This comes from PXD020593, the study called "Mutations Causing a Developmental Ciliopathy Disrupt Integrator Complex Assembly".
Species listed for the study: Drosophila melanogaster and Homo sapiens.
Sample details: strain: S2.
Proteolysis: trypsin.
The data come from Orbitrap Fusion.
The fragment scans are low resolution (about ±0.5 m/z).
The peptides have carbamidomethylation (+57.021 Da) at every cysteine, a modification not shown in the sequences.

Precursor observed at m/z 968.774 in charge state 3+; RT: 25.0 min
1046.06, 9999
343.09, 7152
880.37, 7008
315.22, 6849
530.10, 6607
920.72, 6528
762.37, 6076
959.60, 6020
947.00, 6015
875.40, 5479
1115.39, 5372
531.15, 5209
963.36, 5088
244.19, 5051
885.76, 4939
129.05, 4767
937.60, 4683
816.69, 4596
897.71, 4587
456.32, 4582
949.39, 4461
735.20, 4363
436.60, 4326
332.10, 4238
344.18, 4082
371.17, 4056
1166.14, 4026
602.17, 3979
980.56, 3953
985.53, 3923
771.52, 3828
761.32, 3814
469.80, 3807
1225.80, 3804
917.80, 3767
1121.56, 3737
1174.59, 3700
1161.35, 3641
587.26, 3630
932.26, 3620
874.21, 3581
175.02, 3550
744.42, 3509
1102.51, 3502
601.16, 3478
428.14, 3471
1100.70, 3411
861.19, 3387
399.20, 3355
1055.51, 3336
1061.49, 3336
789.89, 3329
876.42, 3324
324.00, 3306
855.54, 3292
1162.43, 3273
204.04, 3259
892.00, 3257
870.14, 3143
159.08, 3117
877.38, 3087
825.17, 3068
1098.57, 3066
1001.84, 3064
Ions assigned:
- 175.02: y1
- 735.20: y6
- 1161.35: y10
- 880.37: y15 2+
- 980.56: y17 2+
- 1046.06: y18 2+
- 1174.59: y20 2+
- 343.09: b3
- 456.32: b4
- 315.22: a3
- 1162.43: y10 13C
Potential peptides:
  VDQLTQEMSIHNFTVSAMHGDMEQR 90%
Molecular formula: C120H190N36O42S3; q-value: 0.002; Measured neutral mass: 2903.300 Da